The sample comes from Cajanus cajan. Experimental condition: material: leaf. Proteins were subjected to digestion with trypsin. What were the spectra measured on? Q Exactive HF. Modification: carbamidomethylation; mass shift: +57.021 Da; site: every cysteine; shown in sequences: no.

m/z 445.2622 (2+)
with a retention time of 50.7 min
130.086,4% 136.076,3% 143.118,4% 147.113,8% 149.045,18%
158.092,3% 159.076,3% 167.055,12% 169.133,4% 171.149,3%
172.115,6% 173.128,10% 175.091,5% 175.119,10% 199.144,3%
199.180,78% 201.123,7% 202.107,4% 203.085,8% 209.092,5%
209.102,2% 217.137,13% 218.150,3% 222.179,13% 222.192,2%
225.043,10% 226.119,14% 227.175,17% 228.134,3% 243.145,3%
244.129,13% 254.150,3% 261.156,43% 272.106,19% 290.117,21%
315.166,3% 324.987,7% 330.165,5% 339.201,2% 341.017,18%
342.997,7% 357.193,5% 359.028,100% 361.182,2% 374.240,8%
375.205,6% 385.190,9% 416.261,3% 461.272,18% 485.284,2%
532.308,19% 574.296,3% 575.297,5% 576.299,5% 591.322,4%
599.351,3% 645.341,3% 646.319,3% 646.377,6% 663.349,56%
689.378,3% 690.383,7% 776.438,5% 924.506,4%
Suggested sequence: LIMASLNK
Assignment confidence: 50%
Could also be: LIMASINK [50%]
Assigned peaks for the first candidate: 130.086 -> y1-NH3 | 147.113 -> y1 | 199.180 -> a2 | 227.175 -> b2 | 243.145 -> y2-H2O | 244.129 -> y2-NH3 | 261.156 -> y2 | 272.106 -> int MAS-H2O | 290.117 -> int MAS | 315.166 -> int SLN | 374.240 -> y3 | 461.272 -> y4 | 532.308 -> y5 | 645.341 -> y6-H2O | 646.319 -> y6-NH3 | 663.349 -> y6 | 776.438 -> y7